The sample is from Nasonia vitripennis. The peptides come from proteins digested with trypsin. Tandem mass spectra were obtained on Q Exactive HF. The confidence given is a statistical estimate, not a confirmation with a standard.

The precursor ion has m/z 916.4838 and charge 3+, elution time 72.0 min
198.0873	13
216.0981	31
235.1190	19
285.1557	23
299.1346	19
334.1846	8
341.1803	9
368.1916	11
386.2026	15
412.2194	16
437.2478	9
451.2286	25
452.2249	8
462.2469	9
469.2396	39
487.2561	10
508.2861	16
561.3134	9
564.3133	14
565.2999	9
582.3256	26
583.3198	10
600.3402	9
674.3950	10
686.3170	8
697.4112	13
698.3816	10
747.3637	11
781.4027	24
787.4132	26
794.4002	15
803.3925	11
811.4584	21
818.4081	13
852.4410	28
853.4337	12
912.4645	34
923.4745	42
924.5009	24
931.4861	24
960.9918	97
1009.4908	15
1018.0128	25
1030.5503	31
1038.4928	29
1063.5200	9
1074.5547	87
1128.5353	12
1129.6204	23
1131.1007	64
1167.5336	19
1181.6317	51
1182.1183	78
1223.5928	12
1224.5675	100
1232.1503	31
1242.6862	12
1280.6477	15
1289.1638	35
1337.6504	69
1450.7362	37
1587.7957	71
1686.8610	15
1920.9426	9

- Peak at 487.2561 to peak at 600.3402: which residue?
  A residue mass of 113.0841, that of leucine or isoleucine (L/I), matches the observed gap of 113.0841.

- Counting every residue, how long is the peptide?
  It has 25 residues.

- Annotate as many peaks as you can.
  {"437.2478": "y3 +YVR", "508.2861": "y4 +A", "781.4027": "y6 +C[Carbamidomethyl]I", "852.4410": "y7 +A", "923.4745": "y8 +A", "462.2469": "y8++", "1038.4928": "y9 +D", "1167.5336": "y10 +E", "1224.5675": "y11 +G", "1337.6504": "y12 +L", "1450.7362": "y13 +L", "1587.7957": "y14 +H", "794.4002": "y14++", "1686.8610": "y15 +V", "912.4645": "y16++ +H", "960.9918": "y17++ +P", "1018.0128": "y18++ +N", "1074.5547": "y19++ +L", "1131.1007": "y20++ +I", "1181.6317": "y21++ +T", "1232.1503": "y22++ +T", "1289.1638": "y23++ +N", "285.1557": "b3 +AVN", "386.2026": "b4 +T", "487.2561": "b5 +T", "600.3402": "b6 +I", "1009.4908": "y18-NH3++", "1280.6477": "y23-NH3++", "368.1916": "b4-H2O", "469.2396": "b5-H2O", "582.3256": "b6-H2O", "198.0873": "int NT-H2O", "216.0981": "int NT", "235.1190": "int PH", "334.1846": "int PHV", "697.4112": "int PHVHLL"}

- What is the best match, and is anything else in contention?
  AVNTTILNPHVHLLGEDAAC[Carbamidomethyl]IAYVR - 99%

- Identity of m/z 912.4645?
  m/z: 912.4645 | Ion: y16++ | Description: the last 16 residues (HVHLLGEDAACIAYVR), charge 2+